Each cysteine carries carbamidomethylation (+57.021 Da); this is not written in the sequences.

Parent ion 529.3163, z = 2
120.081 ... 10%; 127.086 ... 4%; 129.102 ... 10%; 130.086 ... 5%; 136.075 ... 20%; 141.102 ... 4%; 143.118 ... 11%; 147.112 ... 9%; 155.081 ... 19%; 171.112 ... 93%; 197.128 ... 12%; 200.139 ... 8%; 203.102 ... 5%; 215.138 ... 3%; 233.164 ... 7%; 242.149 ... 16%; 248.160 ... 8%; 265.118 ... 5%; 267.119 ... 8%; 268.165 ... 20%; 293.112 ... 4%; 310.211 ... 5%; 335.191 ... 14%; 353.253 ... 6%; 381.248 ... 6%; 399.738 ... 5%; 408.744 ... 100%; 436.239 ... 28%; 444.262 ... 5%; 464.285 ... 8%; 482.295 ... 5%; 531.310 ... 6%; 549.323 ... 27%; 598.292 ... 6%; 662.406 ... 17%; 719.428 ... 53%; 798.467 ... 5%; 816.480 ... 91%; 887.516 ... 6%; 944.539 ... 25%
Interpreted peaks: 408.744: y8++ | 171.112: b2 | 816.480: y8 | 719.428: y7 | 436.239: y4 | 549.323: y5 | 944.539: y10 | 268.165: int. PGL | 155.081: int. PG | 662.406: y6 | 242.149: b3 | 335.191: y3 | 197.128: int. LT-H2O | 143.118: a2 | 129.102: y1-H2O | 147.112: y1 | 248.160: y2 | 381.248: int. PGLL | 887.516: y9 | 531.310: y5-H2O | 130.086: y1-NH3 | 482.295: int. PGLLT | 798.467: y8-H2O | 399.738: y8-H2O++ | 444.262: y9++ | 127.086: int. PG-CO | 215.138: int. LT
Shortlist:
  LGAPGLLTSTK | 0.99
Molecular formula: C47H84N12O15
Theoretical neutral mass: 1056.6179 Da
Mass error: +0.1 ppm
Share of listed intensity explained: 86%
Bond coverage: 10 of 10
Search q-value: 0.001
Protein: Dolichyl-diphosphooligosaccharide--protein glycosyltransferase subunit SWP1 (SWP1, Q02795)
Neutral mass: 1056.618 Da

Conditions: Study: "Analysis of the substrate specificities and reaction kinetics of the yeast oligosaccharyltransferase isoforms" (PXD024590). Sample origin: Saccharomyces cerevisiae. Experimental condition: strain: BY4742 derivative; material: purified oligosaccharyltransferase complex; genotype: OST3 complex only (ost6 deletion, OST3 overexpression, OST4-1D4 tag); extract: tryptic peptides, EndoH deglycosylated. The proteins underwent trypsin digestion. Instrument: Q Exactive (fragmentation by HCD).